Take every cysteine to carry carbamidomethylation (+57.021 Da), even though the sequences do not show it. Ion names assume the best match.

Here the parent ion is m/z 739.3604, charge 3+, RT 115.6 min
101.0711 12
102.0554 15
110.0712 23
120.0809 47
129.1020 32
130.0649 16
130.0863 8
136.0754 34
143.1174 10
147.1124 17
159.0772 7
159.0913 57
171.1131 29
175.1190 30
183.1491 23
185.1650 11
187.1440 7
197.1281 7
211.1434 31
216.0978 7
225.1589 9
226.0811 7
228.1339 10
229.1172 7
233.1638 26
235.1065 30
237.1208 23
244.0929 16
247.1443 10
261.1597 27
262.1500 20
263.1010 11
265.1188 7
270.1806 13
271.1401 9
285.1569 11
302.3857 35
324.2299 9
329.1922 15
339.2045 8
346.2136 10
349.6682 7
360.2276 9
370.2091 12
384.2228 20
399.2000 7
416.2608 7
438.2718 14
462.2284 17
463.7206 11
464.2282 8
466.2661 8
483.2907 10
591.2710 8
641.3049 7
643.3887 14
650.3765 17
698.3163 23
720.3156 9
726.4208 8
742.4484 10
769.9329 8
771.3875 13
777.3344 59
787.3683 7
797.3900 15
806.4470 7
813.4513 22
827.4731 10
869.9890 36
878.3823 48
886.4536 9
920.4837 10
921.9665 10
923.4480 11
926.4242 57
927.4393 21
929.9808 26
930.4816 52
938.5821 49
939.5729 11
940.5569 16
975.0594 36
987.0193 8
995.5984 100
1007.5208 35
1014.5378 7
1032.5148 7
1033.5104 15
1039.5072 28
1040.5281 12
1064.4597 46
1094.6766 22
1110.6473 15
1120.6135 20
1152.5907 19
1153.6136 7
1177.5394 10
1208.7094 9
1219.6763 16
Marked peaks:
175.1190 y1 +R
262.1500 y2 +S
462.2284 y4 +AE
591.2710 y5 +E
720.3156 y6 +E
777.3344 y7 +G
878.3823 y8 +T
1064.4597 y9 +W
1177.5394 y10 +L
641.3049 b5
698.3163 b6 +G
349.6682 b6++
797.3900 b7 +V
399.2000 b7++
926.4242 b8 +E
463.7206 b8++
1039.5072 b9 +I
1152.5907 b10 +L
285.1569 int QGV
101.0711 immonium Q
102.0554 immonium E
110.0712 immonium H
120.0809 immonium F
159.0913 immonium W
464.2282 b8++ M+1
927.4393 b8 M+1
1040.5281 b9 M+1
Candidates, best first: {"HVEFQGVEILWTGEEAESR": "secure, 99%"}
Theoretical neutral mass: 2215.0546 Da | Precursor mass error: +2.2 ppm | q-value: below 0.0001 | Source protein: PH and SEC7 domain-containing protein 3 (Psd3, Q2PFD7) | Neutral mass: 2215.059 Da | Residues the ladder does not order: H1-Q5, A16-E17
Apparently also in the isolation window: VGINVGPVVAGVIGAR, 2+, precursor 739.45. Ions: b3 270.1806, b4 384.2228, y4 416.2608, b5 483.2907, y7 643.3887, y8 742.4484, y10 938.5821, y11 995.5984, y12 1094.6766, y13 1208.7094

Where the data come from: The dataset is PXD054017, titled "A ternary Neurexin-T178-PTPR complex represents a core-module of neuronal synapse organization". Species listed for the study: Mus musculus and Rattus norvegicus. Sample conditions: material: brain membrane fraction; treatment: none (input membranes); method: Q Exactive HF-X, HCD top25. Proteins were subjected to digestion with trypsin. Fragmented by HCD.